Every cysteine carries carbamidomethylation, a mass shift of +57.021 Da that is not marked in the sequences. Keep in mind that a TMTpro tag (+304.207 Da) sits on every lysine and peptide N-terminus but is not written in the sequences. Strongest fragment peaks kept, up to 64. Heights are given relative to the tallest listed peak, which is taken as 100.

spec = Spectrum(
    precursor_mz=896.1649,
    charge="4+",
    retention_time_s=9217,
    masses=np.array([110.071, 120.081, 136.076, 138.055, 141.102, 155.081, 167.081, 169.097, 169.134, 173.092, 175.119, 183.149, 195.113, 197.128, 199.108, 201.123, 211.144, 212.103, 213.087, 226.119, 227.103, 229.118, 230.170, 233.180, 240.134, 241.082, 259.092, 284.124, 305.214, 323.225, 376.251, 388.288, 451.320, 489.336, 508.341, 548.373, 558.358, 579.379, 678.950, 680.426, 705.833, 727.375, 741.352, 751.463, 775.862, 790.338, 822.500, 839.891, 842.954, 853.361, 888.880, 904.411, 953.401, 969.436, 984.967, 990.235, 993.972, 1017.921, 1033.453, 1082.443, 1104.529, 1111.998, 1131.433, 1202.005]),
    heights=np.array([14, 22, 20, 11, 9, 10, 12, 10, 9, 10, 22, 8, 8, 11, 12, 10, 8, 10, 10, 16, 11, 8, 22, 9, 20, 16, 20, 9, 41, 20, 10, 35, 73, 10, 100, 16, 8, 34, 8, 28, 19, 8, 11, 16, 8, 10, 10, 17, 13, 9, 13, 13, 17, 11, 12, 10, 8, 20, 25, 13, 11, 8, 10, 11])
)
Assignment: AIS(+79.97)VRGDS(+79.97)EEAS(+79.97)GAEEEVGTVAAAATAGK (95%)
Formula: C127[13C]14H238N35[15N]4O62P3
Calculated mass: 3580.6233 Da
Precursor mass error: +2.0 ppm
Share of listed intensity explained: 43%
Bonds covered: 10 of 28
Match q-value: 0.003
Source protein: Sal-like protein 2 (SALL2, Q9Y467)
Position in protein: 795-823
Taxon: Homo sapiens
Assigned peaks: y1 (451.320) | y2 (508.341) | y3 (579.379) | y4 (680.426) | y5 (751.463) | y6 (822.500) | b1 (376.251) | b2 (489.336) | b11 2+ (790.338) | b17 2+ (1131.433) | b3-H3PO4 (558.358) | b10-H3PO4 2+ (705.833) | b11-H3PO4 2+ (741.352) | b13-H3PO4 2+ (853.361) | b14-H3PO4 2+ (888.880) | b15-H3PO4 2+ (953.401) | b16-H3PO4 2+ (1017.921) | b17-H3PO4 2+ (1082.443) | intact tag (305.214)

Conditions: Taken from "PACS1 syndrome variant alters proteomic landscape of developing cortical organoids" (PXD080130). Source organism: Homo sapiens. The sample: material: cortical organoids. Cleavage enzyme: trypsin. Fragmentation by HCD; spectra measured on Orbitrap Fusion Lumos.